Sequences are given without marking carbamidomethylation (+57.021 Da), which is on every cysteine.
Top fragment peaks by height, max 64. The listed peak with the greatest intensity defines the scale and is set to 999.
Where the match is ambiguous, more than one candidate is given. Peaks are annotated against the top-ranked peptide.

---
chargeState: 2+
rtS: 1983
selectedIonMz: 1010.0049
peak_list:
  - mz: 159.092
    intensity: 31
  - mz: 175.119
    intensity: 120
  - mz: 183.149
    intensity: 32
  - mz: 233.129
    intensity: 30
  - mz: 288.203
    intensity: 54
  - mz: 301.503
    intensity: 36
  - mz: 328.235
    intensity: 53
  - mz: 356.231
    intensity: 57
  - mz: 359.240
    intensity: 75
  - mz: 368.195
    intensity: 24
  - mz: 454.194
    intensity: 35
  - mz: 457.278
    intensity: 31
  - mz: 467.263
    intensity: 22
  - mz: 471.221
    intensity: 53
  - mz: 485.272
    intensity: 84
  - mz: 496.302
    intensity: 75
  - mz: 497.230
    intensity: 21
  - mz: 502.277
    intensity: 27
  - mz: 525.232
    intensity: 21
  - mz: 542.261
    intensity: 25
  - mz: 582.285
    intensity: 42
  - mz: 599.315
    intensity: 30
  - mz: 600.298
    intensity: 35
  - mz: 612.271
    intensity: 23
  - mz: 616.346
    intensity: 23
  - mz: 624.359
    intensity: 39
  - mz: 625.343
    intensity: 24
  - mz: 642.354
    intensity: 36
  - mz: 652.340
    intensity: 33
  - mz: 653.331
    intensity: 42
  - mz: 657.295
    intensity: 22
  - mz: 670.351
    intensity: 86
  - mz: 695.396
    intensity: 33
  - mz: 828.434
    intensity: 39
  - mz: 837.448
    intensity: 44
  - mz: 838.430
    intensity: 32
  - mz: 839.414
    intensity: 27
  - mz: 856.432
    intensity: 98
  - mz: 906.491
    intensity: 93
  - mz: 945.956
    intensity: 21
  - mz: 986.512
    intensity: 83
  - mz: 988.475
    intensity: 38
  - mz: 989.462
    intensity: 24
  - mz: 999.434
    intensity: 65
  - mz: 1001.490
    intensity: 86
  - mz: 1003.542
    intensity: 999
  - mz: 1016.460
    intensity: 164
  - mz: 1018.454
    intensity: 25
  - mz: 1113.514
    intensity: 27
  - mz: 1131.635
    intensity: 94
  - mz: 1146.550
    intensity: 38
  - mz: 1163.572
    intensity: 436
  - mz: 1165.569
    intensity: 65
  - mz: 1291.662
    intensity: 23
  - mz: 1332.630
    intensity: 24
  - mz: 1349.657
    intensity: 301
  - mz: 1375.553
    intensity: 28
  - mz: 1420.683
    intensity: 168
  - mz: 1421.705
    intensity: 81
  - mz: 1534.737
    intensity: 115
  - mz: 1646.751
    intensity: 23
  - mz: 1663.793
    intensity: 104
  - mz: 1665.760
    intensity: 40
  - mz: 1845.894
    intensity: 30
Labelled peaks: {"y9+": 1003.54, "y10+": 1163.57, "y11+": 1349.66, "y12+": 1420.68, "b9+": 1016.46, "y1+": 175.12, "y13+": 1534.74, "y14+": 1663.79, "b8+": 856.43, "y8+": 906.49, "parent-NH3++": 1001.49, "b7+": 670.35, "b5+": 485.27, "y9-NH3+": 986.51, "y4+": 496.30, "y3+": 359.24, "b9-NH3+": 999.43, "b4+": 356.23, "y2+": 288.20, "a4+": 328.24, "b7-NH3+": 653.33, "y10++": 582.29, "y5+": 624.36, "a8+": 828.43, "a9+": 988.48, "y10-NH3+": 1146.55, "a7+": 642.35, "b7-H2O+": 652.34, "y6+": 695.40, "b8-H2O+": 838.43, "W immonium": 159.09, "a5+": 457.28, "b6+": 599.32, "b10+": 1113.51, "y9++": 502.28, "b8-NH3+": 839.41, "y11-NH3+": 1332.63, "y14-NH3+": 1646.75, "b5-H2O+": 467.26, "y17++": 945.96}
What it could be: {"KAGVENAWCPPNAQHALR": "99%"}
Modifications: only the fixed ones
Precursor error: +2.4 ppm
Bonds covered: 14 of 17

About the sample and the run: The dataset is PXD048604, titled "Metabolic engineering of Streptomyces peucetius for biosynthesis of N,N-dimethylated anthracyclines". Sample from Streptomyces peucetius subsp. caesius. Digestion was done with trypsin. MS instrument: Q Exactive HF | fragmentation: HCD.